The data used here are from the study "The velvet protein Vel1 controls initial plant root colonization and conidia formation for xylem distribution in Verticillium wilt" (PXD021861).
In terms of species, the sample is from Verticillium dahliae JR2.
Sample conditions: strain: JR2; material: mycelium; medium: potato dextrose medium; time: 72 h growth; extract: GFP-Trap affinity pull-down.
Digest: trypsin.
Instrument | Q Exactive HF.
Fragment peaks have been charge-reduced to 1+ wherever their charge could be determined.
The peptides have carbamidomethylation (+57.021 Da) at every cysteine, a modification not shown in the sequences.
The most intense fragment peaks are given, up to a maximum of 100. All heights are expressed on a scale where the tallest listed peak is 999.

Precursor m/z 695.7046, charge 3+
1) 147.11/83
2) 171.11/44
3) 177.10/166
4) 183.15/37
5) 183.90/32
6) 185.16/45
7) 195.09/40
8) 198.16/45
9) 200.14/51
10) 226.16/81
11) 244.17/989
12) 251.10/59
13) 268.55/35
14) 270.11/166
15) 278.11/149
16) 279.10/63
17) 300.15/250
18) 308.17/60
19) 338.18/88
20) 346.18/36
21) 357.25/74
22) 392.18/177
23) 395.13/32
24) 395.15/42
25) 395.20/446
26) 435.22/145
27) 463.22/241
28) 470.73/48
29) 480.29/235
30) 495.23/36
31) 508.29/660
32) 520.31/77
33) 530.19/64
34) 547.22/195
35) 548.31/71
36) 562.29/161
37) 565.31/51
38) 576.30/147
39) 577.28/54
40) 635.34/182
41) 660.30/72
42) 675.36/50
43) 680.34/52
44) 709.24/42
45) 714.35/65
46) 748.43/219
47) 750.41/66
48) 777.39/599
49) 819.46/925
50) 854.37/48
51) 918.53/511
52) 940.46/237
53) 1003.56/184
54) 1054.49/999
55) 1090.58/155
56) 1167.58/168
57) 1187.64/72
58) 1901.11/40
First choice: SLHGLPGDYNLVALDYLPK
Reliability: 0.99
Could also be: none
Modified residues: none | Elemental formula: C97H149N23O28 | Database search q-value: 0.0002 | From protein: Pyruvate decarboxylase (BJF96_g10023, A0A2J8D0J1) | Species: Verticillium dahliae | Neutral mass: 2084.092 Da | Stretches of unproven order: S1-H3, P6-D8
Labelled peaks: b10 1054.49; y2 244.17; y7 819.46; b5 508.29; b8 777.39; y8 918.53; b4 395.20; int(ALD) 300.15; int(ALDY) 463.22; b9 940.46; a5 480.29; y6 748.43; int(PGDYN) 547.22; y5 635.34; int(LDY) 392.18; b11 1167.58; int(PGD) 270.11; int(YN) 278.11; b3 338.18; y1 147.11; y2-H2O 226.16; y4 520.31; y3 357.25; int(PGDYNL) 660.30; int(DY) 279.10; int(LHG) 308.17; int(DY-CO) 251.10; b9++ 470.73; int(GL) 171.11; int(HG) 195.09